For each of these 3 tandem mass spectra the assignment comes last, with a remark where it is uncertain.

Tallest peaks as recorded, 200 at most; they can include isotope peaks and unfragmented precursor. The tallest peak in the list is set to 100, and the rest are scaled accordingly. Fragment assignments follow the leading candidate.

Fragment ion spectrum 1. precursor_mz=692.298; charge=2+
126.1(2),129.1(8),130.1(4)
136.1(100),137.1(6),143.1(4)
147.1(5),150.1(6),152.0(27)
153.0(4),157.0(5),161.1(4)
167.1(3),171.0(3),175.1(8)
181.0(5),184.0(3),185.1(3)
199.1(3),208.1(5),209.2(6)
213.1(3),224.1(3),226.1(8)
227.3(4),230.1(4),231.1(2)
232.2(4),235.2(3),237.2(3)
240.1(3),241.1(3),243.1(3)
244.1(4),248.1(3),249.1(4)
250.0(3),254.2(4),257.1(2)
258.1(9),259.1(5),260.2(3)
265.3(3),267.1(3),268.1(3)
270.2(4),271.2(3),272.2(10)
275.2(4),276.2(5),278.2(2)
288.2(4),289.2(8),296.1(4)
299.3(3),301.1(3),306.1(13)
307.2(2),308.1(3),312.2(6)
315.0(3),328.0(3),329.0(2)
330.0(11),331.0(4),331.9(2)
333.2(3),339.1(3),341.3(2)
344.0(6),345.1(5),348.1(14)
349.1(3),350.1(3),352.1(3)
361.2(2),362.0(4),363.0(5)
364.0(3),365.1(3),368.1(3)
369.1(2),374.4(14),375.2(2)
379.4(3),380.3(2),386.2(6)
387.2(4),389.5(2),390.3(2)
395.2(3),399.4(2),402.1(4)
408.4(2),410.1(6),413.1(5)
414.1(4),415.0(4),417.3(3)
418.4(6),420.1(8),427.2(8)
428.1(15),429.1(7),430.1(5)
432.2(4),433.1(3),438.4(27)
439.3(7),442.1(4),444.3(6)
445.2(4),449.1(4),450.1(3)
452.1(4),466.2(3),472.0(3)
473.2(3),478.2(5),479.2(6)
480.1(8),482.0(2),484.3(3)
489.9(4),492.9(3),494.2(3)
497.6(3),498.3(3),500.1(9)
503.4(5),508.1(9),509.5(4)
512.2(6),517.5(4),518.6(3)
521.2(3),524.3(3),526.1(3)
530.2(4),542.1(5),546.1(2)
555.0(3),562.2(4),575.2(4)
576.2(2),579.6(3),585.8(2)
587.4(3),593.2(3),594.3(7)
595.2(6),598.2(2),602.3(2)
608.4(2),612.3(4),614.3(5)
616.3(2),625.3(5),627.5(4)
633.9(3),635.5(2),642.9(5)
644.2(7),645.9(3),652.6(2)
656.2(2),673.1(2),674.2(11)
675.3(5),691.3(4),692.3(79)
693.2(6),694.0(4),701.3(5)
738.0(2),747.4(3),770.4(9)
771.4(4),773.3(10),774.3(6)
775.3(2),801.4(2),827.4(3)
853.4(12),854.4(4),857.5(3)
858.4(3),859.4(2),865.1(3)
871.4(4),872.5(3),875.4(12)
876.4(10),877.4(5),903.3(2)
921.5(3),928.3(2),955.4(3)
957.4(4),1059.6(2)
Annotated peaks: none
Peptide: unidentified

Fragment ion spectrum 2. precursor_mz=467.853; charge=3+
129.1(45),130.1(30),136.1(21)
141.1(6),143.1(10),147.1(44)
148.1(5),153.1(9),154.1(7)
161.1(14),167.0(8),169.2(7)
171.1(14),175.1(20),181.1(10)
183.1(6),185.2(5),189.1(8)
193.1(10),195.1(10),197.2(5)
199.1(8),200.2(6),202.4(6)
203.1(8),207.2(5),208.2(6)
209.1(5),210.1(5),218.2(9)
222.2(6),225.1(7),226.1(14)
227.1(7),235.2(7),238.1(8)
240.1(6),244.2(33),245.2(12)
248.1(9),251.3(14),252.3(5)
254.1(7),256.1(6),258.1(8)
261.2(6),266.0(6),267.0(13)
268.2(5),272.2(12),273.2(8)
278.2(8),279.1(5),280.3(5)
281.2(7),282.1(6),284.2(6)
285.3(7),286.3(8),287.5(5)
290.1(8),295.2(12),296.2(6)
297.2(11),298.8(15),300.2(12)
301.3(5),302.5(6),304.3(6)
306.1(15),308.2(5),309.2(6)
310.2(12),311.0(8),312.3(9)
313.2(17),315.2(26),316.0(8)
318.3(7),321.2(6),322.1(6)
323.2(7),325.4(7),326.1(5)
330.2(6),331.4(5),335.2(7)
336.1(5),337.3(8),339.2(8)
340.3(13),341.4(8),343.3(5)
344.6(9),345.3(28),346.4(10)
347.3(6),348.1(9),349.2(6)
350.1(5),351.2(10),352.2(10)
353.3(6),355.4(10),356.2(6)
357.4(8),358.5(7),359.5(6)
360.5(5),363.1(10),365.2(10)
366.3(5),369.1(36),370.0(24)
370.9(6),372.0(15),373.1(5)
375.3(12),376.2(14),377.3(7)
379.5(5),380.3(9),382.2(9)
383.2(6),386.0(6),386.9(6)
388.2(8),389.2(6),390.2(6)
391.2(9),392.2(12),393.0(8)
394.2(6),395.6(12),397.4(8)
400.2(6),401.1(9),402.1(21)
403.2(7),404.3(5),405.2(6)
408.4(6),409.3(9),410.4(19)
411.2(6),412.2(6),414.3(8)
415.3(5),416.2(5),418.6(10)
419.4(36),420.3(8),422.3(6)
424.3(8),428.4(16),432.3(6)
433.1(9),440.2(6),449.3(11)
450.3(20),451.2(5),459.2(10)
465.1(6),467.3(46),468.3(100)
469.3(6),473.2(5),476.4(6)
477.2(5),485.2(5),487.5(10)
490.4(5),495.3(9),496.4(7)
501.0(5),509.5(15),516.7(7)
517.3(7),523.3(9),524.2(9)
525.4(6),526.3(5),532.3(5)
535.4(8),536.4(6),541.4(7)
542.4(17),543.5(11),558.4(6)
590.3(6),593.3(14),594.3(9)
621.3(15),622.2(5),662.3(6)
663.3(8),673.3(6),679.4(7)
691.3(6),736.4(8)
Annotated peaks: y1-H2O = 129.1, y1 = 147.1, a2 = 161.1, b2 = 189.1, y2 = 248.1, b6 2+ = 313.2, y3 = 345.3, b4-H3PO4 or y8-H3PO4 2+ = 369.1, b8 2+ = 410.4
Peptide: TST[Phospho]PTGHGAS[Phospho]PTK, 0.50 or TS[Phospho]TPTGHGAS[Phospho]PTK, 0.30 or T[Phospho]STPTGHGAS[Phospho]PTK, 0.10 or TSTPT[Phospho]GHGAS[Phospho]PTK, 0.05

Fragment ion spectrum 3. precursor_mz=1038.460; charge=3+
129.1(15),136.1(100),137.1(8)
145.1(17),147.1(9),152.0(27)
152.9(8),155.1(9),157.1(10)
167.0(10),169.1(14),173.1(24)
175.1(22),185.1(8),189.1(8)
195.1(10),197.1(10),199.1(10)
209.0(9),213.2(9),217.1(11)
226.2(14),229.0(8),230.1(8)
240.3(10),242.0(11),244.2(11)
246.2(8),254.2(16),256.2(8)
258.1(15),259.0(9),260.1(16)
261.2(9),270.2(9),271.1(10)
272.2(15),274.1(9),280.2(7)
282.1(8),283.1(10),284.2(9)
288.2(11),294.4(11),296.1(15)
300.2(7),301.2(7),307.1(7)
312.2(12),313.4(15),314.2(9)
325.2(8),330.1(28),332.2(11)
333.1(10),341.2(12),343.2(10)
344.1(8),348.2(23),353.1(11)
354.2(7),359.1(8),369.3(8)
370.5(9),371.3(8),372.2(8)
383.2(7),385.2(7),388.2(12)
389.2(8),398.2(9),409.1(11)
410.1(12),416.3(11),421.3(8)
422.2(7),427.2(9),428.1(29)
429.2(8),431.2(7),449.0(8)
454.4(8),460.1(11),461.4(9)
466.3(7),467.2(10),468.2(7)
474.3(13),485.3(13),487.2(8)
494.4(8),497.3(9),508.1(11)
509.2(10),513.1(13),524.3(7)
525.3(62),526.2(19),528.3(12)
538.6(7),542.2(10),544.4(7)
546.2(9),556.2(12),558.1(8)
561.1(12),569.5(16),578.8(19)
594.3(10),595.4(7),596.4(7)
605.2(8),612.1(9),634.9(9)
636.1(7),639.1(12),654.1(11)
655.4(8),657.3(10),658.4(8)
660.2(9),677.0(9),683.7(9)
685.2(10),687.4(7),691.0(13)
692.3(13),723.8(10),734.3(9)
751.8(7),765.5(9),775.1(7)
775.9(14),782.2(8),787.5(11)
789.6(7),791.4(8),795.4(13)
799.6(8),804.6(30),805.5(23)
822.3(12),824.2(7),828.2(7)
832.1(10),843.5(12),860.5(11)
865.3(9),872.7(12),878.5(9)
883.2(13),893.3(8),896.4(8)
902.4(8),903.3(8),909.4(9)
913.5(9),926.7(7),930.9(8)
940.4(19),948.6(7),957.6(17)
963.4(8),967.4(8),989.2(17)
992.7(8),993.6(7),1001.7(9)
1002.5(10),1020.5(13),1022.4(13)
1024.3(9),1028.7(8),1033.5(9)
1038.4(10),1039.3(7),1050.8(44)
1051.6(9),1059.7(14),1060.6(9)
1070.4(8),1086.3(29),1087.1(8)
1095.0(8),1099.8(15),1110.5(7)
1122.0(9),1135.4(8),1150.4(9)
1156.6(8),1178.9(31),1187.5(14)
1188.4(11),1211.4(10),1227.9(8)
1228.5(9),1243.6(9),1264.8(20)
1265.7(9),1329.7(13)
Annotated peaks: none
Peptide: no peptide assigned

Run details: Sample source (organism): Mus musculus. The data come from Orbitrap Fusion Lumos. MS2 resolution: low (0.5 m/z tolerance).